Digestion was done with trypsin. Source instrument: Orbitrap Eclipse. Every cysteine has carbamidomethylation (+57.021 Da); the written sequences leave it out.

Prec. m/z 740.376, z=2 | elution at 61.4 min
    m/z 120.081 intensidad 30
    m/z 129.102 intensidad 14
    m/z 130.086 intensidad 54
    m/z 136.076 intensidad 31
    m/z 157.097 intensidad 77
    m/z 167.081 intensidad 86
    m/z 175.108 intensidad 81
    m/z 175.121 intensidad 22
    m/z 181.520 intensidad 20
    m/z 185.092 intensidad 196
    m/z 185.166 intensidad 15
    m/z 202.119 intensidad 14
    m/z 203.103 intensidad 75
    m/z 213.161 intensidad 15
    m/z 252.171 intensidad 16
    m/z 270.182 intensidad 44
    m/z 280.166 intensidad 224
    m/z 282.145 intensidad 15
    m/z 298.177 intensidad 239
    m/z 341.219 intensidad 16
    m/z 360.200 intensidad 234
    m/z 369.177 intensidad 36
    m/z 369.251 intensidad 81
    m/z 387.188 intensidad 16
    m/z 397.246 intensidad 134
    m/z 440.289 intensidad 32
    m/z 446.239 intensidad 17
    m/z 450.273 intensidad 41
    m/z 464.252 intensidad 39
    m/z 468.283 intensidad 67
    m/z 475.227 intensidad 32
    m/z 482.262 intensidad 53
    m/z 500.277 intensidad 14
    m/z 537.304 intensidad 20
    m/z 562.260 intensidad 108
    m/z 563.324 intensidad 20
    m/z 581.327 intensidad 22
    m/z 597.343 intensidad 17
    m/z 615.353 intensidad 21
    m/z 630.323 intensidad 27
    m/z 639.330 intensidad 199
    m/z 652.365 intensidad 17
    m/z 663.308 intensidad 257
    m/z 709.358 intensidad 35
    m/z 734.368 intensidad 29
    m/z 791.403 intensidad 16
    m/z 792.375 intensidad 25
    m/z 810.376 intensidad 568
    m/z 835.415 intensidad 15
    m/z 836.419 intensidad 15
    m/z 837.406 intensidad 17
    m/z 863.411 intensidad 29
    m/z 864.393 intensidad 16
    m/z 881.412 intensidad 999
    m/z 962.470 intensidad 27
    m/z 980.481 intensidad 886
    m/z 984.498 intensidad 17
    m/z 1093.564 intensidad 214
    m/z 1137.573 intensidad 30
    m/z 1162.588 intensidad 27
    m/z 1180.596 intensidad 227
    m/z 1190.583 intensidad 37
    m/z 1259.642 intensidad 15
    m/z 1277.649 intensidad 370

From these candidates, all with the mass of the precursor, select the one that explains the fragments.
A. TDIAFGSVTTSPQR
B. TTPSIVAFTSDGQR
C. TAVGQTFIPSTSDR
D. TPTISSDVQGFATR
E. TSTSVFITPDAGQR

The peptide is TTPSIVAFTSDGQR (B). The matched b and y ions number 2 for A, 15 for B, 2 for C, 4 for D and 2 for E.

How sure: near certain
Peak labels: 175.121 is y1+ +R; 360.200 is y3+ +GQ; 475.227 is y4+ +D; 562.260 is y5+ +S; 663.308 is y6+ +T; 810.376 is y7+ +F; 881.412 is y8+ +A; 980.481 is y9+ +V; 1093.564 is y10+ +I; 1180.596 is y11+ +S; 1277.649 is y12+ +P; 639.330 is y12++; 203.103 is b2+ +TT; 387.188 is b4+ +PS; 500.277 is b5+ +I; 864.393 is y8-NH3+; 962.470 is y9-H2O+; 1162.588 is y11-H2O+; 1259.642 is y12-H2O+; 630.323 is y12-H2O++; 185.092 is b2-H2O+; 282.145 is b3-H2O+; 369.177 is b4-H2O+; 482.262 is b5-H2O+; 581.327 is b6-H2O+; 652.365 is b7-H2O+; 175.108 is a2+; 185.166 is int IV-CO; 213.161 is int IV; 280.166 is int PSI-H2O; 298.177 is int PSI; 397.246 is int PSIV; 468.283 is int PSIVA; 615.353 is int PSIVAF; 120.081 is immonium F